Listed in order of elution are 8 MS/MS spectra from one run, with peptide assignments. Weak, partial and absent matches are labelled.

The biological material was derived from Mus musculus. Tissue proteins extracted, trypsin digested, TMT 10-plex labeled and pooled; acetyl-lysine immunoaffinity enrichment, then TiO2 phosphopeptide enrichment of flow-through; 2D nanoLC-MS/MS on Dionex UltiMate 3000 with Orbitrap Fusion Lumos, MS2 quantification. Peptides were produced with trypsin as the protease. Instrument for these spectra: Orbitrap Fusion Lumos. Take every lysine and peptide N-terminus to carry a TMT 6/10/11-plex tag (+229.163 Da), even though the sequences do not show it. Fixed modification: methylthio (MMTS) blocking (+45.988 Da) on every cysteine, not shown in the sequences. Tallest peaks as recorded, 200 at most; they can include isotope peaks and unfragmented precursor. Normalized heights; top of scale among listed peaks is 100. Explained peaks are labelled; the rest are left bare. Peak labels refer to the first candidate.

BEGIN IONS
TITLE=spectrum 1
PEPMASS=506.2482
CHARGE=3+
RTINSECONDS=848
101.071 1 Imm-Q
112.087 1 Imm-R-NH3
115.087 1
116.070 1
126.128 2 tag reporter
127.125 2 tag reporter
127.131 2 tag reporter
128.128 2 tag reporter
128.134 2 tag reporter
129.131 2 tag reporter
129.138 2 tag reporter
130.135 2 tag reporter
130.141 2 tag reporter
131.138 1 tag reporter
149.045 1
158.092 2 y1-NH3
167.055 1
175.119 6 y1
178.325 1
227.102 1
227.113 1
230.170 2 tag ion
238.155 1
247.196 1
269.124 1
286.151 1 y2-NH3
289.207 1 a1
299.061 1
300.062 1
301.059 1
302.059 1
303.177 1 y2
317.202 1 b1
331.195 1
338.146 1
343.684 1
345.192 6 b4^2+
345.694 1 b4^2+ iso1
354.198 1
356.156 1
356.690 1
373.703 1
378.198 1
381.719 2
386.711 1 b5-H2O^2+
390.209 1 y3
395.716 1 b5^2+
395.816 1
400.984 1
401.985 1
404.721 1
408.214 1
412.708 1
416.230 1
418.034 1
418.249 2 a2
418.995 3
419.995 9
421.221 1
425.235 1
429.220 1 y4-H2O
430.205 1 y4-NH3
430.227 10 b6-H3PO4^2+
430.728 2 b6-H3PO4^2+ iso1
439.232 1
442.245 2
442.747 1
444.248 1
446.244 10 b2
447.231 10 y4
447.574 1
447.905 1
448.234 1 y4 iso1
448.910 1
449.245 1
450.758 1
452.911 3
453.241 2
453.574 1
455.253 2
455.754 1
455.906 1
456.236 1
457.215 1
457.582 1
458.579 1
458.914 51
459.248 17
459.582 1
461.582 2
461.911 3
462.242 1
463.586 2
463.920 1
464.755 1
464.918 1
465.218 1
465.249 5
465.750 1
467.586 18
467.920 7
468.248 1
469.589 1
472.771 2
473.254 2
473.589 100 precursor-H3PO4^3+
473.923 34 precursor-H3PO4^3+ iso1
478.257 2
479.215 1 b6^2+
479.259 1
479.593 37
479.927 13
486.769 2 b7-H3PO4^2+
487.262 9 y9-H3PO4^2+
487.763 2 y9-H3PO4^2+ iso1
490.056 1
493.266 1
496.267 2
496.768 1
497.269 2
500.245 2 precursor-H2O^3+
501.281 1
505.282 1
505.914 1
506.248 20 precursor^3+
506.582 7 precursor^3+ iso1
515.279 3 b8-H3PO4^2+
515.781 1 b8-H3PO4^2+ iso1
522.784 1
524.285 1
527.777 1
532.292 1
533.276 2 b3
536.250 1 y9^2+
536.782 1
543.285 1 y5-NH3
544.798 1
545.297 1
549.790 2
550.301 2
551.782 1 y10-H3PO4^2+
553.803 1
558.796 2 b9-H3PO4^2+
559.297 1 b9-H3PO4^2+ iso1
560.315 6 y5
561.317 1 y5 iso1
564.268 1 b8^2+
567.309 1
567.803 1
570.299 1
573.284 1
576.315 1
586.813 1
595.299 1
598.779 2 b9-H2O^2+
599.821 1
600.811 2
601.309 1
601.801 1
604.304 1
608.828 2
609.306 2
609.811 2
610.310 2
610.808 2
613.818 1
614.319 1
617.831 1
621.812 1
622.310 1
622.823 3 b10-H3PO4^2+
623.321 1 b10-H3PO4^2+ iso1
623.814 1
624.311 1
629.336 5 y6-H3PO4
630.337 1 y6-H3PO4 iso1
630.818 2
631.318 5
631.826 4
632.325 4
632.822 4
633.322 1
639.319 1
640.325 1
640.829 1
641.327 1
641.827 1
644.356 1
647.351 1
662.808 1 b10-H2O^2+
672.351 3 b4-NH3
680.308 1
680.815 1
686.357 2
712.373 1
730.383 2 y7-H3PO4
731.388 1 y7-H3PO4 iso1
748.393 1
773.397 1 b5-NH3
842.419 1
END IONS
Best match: SESRTS[Phospho]LGSQR (confidence 90%) or SESRT[Phospho]SLGSQR (confidence 10%)
Organism: Mus musculus | Neutral mass: 1515.723 Da | Stretches of unproven order: none

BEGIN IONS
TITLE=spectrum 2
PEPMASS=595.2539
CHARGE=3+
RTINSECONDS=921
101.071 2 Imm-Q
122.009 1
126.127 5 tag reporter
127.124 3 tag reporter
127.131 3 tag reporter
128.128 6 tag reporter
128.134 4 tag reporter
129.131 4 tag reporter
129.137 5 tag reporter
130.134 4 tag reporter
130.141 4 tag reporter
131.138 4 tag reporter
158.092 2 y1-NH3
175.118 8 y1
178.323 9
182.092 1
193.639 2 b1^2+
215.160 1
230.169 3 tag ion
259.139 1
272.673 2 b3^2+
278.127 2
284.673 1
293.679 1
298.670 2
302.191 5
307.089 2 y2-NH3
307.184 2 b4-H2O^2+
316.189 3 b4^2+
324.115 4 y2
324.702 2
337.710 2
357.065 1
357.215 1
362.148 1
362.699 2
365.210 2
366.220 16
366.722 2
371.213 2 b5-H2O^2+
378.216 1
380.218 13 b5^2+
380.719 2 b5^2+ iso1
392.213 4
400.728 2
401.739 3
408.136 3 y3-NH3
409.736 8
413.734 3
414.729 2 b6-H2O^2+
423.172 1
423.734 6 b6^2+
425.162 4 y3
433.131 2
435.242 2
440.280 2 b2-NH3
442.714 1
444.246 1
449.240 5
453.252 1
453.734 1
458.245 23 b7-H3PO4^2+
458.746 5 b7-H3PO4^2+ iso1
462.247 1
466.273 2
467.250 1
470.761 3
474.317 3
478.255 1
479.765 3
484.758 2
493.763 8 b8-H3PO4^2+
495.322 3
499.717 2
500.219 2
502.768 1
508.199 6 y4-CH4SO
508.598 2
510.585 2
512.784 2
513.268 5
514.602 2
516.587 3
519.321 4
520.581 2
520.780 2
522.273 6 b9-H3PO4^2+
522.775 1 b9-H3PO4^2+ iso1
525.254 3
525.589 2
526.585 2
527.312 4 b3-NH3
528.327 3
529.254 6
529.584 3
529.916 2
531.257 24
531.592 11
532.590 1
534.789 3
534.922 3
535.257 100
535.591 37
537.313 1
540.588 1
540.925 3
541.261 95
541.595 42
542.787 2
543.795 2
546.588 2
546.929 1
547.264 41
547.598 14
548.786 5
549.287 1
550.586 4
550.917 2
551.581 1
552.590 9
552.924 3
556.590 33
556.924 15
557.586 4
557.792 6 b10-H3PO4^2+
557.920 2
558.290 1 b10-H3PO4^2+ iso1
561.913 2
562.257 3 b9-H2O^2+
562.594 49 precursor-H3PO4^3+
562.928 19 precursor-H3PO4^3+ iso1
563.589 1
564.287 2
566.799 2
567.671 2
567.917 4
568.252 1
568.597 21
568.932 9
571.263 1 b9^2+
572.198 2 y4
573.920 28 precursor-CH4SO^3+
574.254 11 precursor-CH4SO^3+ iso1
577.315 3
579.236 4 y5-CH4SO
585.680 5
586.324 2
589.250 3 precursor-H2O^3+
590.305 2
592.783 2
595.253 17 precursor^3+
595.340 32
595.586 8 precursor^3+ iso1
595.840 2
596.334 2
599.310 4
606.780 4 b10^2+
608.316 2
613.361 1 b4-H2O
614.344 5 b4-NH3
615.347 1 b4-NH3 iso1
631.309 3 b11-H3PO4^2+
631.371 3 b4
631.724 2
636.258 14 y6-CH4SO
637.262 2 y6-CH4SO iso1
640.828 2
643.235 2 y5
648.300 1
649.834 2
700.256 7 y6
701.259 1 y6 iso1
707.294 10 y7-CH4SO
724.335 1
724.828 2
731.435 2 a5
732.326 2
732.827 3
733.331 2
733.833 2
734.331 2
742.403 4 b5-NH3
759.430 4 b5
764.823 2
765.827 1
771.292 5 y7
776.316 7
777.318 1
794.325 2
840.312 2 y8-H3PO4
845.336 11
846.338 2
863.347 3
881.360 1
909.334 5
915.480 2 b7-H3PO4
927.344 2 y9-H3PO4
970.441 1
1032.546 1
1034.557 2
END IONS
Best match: RASSQSS[Phospho]AGAM[Oxidation]TCR (confidence 95%)
Organism: Mus musculus | Neutral mass: 1782.740 Da | Stretches of unproven order: A2-S3

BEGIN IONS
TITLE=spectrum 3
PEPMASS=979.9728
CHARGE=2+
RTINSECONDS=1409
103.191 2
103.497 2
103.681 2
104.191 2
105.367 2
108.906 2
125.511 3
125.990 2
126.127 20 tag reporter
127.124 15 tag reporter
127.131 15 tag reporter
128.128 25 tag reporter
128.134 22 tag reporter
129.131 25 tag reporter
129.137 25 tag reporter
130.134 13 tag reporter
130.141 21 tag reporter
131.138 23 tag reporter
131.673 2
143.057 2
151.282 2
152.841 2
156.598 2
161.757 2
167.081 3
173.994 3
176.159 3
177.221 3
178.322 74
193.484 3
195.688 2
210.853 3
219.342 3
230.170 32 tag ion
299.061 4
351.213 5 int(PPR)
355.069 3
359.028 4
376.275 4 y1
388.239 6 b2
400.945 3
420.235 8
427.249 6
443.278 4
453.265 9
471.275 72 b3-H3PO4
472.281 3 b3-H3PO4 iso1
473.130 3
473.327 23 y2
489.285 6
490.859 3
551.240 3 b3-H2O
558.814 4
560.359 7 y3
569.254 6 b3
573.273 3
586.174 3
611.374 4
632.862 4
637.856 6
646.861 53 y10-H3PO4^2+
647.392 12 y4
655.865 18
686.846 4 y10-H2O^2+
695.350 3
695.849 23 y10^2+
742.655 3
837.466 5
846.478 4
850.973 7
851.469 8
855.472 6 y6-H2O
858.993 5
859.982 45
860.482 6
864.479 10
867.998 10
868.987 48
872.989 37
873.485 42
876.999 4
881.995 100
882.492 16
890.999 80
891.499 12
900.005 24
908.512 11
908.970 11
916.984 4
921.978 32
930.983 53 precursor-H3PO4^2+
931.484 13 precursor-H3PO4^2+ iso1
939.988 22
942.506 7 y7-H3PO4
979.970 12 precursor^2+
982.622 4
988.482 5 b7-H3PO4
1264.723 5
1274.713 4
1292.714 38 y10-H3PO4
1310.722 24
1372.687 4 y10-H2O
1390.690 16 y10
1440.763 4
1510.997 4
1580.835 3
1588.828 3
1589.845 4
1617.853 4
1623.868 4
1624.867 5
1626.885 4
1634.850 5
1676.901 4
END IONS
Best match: GTT[Phospho]PPRS[Phospho]PESSPK (confidence 80%) or GTT[Phospho]PPRSPES[Phospho]SPK (confidence 15%)
Organism: Mus musculus | Neutral mass: 1957.931 Da

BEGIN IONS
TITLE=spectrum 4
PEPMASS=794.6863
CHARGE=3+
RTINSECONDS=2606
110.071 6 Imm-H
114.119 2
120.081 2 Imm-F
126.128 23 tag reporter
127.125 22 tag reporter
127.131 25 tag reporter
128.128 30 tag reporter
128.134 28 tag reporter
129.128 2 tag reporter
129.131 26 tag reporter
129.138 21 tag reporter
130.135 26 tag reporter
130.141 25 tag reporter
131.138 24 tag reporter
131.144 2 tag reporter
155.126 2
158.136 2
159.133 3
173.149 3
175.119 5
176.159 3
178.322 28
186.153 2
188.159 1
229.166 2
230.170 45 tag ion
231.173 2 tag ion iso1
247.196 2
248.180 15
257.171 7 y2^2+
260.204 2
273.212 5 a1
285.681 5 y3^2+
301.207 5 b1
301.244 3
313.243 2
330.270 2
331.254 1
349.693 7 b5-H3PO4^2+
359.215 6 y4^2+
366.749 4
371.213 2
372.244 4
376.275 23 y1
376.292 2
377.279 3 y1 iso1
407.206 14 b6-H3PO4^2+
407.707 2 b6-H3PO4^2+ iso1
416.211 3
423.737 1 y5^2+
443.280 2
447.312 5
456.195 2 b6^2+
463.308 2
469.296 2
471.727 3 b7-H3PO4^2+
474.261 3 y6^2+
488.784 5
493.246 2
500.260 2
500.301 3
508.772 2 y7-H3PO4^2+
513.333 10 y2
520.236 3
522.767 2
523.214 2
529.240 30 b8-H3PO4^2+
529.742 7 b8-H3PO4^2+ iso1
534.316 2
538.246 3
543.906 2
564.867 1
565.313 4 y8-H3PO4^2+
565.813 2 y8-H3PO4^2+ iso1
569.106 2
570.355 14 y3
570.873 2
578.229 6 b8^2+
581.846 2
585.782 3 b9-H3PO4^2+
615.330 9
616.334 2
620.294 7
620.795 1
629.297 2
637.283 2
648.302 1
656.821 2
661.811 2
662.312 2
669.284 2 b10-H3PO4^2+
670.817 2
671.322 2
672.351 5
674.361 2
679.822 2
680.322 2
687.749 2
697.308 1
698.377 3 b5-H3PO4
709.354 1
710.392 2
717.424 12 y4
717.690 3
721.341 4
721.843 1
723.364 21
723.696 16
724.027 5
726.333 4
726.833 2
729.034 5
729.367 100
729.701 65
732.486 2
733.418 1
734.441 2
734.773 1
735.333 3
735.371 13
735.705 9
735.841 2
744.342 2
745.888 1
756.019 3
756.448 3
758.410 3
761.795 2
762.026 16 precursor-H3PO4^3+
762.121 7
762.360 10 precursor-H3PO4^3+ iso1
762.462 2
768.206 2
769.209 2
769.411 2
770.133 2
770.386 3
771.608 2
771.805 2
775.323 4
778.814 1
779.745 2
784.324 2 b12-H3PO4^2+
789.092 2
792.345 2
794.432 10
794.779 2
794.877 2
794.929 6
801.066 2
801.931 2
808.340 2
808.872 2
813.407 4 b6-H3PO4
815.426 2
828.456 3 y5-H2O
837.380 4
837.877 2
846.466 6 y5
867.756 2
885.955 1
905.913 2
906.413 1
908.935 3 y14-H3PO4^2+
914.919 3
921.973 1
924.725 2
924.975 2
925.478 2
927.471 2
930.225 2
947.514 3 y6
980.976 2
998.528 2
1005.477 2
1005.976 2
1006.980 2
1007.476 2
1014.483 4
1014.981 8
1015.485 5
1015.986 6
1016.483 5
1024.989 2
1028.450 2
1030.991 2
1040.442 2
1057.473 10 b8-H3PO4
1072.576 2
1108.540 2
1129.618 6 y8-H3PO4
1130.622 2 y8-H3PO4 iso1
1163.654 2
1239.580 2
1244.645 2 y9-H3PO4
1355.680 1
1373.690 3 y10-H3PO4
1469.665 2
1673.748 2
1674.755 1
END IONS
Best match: AS[Phospho]RGDDEDIS[Phospho]TEFGHK (confidence 95%)
Organism: Mus musculus | Neutral mass: 2381.037 Da | Stretches of unproven order: S2-D6, E7-D8, I9-S10

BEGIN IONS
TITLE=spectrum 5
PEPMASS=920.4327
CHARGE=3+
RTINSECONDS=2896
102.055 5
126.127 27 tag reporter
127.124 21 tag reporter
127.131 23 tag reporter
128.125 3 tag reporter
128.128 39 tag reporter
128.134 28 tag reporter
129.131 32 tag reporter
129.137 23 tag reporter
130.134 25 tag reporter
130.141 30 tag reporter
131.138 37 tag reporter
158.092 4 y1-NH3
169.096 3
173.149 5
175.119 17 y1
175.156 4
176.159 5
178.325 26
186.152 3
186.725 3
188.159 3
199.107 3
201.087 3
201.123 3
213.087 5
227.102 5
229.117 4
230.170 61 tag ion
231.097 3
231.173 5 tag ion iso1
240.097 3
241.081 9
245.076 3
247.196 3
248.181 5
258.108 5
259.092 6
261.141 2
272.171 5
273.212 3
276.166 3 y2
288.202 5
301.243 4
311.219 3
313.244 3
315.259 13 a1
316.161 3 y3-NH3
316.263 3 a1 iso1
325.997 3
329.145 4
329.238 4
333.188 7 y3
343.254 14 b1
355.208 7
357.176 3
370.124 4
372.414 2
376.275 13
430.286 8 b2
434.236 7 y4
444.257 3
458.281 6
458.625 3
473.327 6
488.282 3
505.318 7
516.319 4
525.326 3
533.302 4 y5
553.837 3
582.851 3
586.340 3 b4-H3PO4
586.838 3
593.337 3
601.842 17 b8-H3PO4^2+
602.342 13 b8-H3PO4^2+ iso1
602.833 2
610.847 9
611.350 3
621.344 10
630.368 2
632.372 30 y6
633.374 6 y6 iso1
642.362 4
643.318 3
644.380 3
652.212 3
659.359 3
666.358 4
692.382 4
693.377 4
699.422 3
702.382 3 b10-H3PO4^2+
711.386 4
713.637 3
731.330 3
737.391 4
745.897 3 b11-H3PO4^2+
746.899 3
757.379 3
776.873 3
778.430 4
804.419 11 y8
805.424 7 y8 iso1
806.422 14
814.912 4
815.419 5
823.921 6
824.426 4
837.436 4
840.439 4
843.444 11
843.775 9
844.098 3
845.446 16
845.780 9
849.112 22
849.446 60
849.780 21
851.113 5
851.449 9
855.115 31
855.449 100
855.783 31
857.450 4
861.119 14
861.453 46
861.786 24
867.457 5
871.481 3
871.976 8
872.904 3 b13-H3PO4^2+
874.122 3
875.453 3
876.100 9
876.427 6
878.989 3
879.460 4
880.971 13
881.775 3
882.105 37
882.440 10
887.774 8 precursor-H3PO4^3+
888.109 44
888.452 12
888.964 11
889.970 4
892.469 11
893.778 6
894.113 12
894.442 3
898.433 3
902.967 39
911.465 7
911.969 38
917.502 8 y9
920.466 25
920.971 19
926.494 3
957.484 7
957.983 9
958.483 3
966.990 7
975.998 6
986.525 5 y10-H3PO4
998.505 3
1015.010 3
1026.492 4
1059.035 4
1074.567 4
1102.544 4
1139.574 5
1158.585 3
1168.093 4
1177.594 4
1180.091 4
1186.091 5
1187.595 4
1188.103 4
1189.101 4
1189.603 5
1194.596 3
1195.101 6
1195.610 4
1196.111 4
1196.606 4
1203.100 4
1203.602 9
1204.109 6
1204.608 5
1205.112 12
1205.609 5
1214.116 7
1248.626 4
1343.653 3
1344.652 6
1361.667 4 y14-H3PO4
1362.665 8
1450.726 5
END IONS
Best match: LSS[Phospho]SKSGDNSSSS[Phospho]LGDVVTGTR (confidence 20%) or LSSSKSGDNSSS[Phospho]S[Phospho]LGDVVTGTR (confidence 15%) or LSSS[Phospho]KSGDNSSSS[Phospho]LGDVVTGTR (confidence 10%) or LSSSKS[Phospho]GDNSSSS[Phospho]LGDVVTGTR (confidence 10%)
Neutral mass: 2758.276 Da

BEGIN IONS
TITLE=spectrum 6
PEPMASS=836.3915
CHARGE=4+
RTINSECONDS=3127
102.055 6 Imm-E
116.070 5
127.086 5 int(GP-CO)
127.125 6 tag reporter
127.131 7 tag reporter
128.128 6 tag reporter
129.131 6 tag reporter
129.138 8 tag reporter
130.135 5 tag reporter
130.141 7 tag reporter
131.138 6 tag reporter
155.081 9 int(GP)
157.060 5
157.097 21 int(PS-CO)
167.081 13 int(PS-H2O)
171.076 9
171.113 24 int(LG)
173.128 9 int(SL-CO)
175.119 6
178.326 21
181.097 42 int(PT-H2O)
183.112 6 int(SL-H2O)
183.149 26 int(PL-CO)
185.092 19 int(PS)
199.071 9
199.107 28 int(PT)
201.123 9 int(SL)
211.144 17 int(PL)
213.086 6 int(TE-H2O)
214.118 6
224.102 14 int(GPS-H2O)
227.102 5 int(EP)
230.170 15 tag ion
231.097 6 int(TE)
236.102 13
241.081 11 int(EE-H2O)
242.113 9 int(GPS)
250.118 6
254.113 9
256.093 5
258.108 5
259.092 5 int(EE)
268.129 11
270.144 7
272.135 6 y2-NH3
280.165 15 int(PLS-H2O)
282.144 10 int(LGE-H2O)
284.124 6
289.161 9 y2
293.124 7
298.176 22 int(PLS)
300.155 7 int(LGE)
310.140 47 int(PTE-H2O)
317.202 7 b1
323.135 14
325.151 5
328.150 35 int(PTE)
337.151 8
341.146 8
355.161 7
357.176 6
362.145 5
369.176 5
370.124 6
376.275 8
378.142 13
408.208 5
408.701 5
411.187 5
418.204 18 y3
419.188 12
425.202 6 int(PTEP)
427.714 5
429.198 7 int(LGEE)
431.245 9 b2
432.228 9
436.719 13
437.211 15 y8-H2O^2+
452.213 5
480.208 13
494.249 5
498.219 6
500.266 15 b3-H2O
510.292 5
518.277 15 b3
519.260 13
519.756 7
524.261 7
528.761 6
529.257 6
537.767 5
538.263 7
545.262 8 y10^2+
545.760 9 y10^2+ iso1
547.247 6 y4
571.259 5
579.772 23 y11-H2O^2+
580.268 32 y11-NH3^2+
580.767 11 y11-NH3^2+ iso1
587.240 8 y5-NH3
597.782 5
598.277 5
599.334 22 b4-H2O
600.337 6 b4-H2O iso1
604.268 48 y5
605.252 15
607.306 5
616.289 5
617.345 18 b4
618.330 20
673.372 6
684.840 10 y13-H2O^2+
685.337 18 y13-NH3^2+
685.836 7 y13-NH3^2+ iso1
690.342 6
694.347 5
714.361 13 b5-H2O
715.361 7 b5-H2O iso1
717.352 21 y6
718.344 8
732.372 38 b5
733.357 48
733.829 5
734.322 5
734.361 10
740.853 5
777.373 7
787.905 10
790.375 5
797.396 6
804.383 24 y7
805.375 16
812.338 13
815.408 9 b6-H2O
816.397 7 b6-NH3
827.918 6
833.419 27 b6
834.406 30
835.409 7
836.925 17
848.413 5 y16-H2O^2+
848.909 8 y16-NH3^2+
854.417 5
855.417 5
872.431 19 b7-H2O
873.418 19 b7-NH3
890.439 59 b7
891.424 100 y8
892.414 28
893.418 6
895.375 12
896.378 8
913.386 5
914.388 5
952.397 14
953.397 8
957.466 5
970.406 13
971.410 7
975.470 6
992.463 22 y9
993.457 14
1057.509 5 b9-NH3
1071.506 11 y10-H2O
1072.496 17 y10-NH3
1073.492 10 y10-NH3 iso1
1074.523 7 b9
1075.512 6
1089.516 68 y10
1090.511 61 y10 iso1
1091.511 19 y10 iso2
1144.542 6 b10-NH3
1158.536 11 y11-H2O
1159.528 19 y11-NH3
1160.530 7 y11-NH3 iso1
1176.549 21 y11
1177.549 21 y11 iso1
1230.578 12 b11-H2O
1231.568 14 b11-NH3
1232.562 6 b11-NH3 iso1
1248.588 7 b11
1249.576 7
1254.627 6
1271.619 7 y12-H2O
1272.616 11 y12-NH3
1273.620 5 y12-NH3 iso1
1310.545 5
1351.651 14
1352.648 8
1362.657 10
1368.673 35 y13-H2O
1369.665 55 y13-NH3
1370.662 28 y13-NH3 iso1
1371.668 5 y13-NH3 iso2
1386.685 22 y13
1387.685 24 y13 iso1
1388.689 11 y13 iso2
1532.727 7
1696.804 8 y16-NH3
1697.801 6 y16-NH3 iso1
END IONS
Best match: SNSVDTGPSSSLST[Phospho]PTEPLSPTSSLGEERN (confidence 30%) or SNSVDTGPS[Phospho]SSLSTPTEPLSPTSSLGEERN (confidence 20%) or SNSVDTGPSS[Phospho]SLSTPTEPLSPTSSLGEERN (confidence 15%) or SNSVDTGPSSSLS[Phospho]TPTEPLSPTSSLGEERN (confidence 15%)
Neutral mass: 3341.537 Da

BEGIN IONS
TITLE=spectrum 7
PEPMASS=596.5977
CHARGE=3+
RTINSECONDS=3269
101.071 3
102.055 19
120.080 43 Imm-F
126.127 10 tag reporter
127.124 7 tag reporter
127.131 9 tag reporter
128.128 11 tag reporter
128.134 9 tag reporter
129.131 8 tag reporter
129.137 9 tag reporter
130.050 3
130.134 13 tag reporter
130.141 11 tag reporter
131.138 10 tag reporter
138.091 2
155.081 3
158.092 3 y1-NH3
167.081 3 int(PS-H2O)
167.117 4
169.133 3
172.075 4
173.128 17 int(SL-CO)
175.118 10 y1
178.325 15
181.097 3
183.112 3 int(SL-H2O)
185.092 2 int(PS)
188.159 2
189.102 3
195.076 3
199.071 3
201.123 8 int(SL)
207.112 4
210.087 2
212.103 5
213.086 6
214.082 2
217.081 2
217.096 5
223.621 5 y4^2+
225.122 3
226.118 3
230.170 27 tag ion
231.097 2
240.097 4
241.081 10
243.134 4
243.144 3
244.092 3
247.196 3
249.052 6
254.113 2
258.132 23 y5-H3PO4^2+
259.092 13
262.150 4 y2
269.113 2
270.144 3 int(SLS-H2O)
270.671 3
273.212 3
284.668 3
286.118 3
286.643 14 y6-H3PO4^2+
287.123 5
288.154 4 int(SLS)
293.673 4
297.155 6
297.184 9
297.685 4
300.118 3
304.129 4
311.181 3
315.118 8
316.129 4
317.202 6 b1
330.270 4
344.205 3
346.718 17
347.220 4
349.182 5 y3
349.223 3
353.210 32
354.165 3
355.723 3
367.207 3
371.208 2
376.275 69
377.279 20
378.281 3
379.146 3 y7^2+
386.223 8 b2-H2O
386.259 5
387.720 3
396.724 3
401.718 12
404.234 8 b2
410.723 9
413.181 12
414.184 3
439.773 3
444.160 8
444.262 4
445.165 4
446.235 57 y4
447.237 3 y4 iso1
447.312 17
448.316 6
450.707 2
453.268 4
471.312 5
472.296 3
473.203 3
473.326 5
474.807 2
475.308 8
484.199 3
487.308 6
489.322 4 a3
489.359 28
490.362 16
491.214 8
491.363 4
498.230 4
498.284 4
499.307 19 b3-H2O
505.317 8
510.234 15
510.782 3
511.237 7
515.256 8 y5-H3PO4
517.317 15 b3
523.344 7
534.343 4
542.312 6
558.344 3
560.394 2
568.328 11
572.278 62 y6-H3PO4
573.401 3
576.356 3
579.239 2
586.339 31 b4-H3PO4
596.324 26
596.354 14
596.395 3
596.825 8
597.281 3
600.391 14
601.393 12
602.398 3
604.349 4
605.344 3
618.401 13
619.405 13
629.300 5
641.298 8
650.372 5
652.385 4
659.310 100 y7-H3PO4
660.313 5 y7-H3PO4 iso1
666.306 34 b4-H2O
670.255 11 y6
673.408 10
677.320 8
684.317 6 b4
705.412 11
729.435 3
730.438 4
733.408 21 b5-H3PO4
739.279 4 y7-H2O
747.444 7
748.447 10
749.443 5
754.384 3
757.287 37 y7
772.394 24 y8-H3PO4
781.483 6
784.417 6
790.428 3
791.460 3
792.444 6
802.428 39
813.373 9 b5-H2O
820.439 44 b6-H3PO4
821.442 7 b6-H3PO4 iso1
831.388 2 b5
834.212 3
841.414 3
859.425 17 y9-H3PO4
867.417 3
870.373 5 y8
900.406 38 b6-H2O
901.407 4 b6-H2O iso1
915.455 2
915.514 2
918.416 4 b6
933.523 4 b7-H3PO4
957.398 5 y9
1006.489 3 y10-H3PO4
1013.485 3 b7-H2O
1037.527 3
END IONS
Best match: SSLS[Phospho]FSLSGS[Phospho]PSSR (confidence 85%) or SS[Phospho]LSFSLSGS[Phospho]PSSR (confidence 15%)
Organism: Mus musculus | Neutral mass: 1786.771 Da | Stretches of unproven order: G9-S10

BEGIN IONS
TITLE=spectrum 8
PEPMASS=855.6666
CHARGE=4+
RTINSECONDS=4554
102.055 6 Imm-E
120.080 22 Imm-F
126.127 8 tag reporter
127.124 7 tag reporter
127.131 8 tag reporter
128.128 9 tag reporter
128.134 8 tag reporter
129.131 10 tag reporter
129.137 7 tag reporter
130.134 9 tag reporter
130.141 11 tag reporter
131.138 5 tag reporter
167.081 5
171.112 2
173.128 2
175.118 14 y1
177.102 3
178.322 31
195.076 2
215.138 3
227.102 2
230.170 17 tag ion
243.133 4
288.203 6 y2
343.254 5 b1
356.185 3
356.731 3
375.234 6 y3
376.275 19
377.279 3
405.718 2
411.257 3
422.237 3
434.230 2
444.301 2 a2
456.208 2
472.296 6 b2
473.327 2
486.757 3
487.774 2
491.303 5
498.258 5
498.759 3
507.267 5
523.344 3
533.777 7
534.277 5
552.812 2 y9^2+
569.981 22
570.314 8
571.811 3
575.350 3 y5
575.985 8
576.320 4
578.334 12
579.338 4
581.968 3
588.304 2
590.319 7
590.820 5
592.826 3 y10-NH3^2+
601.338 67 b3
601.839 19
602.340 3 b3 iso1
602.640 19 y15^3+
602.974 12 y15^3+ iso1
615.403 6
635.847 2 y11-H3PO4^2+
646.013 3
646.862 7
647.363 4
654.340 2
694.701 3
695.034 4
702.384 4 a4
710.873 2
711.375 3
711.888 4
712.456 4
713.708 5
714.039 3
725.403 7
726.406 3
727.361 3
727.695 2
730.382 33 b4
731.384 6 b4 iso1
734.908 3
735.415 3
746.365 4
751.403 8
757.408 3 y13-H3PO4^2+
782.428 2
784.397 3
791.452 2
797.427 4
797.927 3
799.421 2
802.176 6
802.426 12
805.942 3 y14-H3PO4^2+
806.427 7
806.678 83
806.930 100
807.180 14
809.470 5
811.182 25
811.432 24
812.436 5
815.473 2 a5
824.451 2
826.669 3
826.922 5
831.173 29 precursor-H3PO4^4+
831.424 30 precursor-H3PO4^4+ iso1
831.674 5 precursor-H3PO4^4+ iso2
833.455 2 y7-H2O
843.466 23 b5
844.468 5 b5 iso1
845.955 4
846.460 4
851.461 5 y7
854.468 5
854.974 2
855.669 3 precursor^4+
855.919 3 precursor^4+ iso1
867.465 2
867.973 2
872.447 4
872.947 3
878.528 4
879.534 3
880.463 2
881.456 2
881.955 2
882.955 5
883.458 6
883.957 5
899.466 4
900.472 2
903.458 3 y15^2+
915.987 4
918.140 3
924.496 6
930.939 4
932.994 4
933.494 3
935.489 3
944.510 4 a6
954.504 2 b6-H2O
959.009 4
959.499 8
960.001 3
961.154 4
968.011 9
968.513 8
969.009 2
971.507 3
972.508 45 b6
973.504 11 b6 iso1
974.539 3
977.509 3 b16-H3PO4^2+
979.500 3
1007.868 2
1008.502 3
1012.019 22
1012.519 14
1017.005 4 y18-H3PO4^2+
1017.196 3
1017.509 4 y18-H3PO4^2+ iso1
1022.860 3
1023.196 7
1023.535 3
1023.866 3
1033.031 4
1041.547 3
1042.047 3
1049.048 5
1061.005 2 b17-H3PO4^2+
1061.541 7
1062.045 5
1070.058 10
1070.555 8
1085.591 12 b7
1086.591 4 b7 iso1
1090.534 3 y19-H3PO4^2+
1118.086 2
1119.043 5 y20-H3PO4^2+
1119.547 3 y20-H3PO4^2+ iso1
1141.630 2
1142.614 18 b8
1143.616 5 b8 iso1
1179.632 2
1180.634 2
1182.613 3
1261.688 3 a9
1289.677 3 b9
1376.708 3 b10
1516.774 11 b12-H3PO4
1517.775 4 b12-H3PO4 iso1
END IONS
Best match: LEEELELGFSAS[Phospho]PPSRS[Phospho]PPRFELSSLR (confidence 50%) or LEEELELGFSAS[Phospho]PPS[Phospho]RSPPRFELSSLR (confidence 20%) or LEEELELGFS[Phospho]ASPPSRS[Phospho]PPRFELSSLR (confidence 20%) or LEEELELGFS[Phospho]ASPPS[Phospho]RSPPRFELSSLR (confidence 10%)
Organism: Mus musculus | Neutral mass: 3418.637 Da